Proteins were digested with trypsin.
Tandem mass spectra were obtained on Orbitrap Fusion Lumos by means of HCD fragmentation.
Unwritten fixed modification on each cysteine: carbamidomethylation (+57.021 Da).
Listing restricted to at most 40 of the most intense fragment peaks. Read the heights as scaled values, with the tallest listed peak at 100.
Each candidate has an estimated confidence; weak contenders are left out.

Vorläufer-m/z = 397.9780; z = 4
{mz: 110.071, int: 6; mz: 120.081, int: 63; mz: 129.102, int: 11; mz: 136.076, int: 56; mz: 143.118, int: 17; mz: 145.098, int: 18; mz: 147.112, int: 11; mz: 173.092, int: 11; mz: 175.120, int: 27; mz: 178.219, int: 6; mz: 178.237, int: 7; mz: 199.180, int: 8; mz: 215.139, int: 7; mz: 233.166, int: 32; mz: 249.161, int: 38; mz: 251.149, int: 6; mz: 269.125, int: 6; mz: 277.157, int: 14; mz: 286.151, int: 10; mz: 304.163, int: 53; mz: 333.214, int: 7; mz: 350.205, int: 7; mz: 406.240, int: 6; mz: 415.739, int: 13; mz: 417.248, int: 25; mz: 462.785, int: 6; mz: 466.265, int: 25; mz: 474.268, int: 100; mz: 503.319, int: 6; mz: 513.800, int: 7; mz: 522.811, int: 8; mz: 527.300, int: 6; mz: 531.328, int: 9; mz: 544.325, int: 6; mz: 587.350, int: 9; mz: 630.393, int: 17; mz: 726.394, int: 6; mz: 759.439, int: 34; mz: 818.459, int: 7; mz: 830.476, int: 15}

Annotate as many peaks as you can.
175.120 y1, 304.163 y2, 417.248 y3, 474.268 y4, 587.350 y5, 277.157 b2, 527.300 b4, 818.459 b6, 286.151 y2-H2O, 249.161 a2, 251.149 internal-IH, 110.071 immonium H, 136.076 immonium Y

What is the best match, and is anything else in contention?
YIIHKYPSLGLER
Estimated confidence: firm
Not ruled out: n/a

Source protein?
Heterochromatin protein 1-binding protein 3 (Hp1bp3, Q3TEA8), residues 188 to 200.

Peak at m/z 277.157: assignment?
m/z 277.157 is due to b2, that is, the first 2 residues (YI), charge 1+.

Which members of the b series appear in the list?
b2, b4 and b6.

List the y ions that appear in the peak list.
y1, y2, y3, y4 and y5.